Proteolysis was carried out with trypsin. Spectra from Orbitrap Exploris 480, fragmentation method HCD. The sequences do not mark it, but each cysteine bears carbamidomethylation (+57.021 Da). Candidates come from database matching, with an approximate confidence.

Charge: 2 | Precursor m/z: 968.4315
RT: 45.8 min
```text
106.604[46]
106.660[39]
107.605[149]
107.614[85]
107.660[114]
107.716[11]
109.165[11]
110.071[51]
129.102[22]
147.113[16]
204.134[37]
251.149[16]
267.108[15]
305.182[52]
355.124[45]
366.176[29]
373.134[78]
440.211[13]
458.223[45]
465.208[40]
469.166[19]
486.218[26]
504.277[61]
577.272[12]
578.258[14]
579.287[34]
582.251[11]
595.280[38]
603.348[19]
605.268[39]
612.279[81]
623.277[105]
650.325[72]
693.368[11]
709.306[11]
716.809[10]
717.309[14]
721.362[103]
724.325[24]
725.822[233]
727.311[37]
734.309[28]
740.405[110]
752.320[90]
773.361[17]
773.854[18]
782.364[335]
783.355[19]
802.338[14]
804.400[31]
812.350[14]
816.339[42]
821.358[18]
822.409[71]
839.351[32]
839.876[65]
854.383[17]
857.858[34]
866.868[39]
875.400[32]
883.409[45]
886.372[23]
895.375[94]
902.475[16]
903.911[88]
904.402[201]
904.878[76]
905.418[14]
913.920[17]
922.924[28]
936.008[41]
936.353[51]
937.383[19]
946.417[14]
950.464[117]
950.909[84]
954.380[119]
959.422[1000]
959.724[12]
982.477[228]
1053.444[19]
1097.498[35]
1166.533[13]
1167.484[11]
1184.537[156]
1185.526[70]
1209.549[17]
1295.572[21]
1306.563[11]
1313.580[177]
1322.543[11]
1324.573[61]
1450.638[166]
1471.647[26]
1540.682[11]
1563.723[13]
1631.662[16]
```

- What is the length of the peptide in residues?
  17 residues in total.

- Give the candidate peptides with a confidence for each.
  EGADIHESDVRDFCTGK
Confidence: confident, 99%
Close rivals: none

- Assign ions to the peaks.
  110.071 (Imm-H); 129.102 (y1-H2O); 147.113 (y1); 204.134 (y2); 251.149 (int(IH)); 267.108 (int(HE)); 305.182 (y3); 355.124 (b4-H2O); 366.176 (int(DIH)); 373.134 (b4); 458.223 (a5); 465.208 (y4); 469.166 (int(HESD)); 486.218 (b5); 595.280 (a6); 612.279 (y5); 623.277 (b6); 716.809 (y12-H2O++); 717.309 (y12-NH3++); 724.325 (a7); 725.822 (y12++); 727.311 (y6); 734.309 (b7-H2O); 752.320 (b7); 773.361 (y13-H2O++); 773.854 (y13-NH3++); 782.364 (y13++); 816.339 (b14++); 839.351 (b8); 839.876 (y14++); 857.858 (b15-H2O++); 866.868 (b15++); 875.400 (y15++); 883.409 (y7); 886.372 (b16-H2O++); 895.375 (b16++); 903.911 (y16++); 954.380 (b9); 959.422 (prec-H2O++); 982.477 (y8); 1053.444 (b10); 1097.498 (y9); 1166.533 (y10-H2O); 1184.537 (y10); 1209.549 (b11); 1295.572 (y11-H2O); 1306.563 (b12-H2O); 1313.580 (y11); 1324.573 (b12); 1450.638 (y12); 1471.647 (b13); 1563.723 (y13); 1631.662 (b14)

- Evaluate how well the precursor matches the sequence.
  The calculated value is m/z 968.4287, and the resulting error is +2.9 ppm.

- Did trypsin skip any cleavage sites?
  The chain stayed uncut after R11, which makes 1.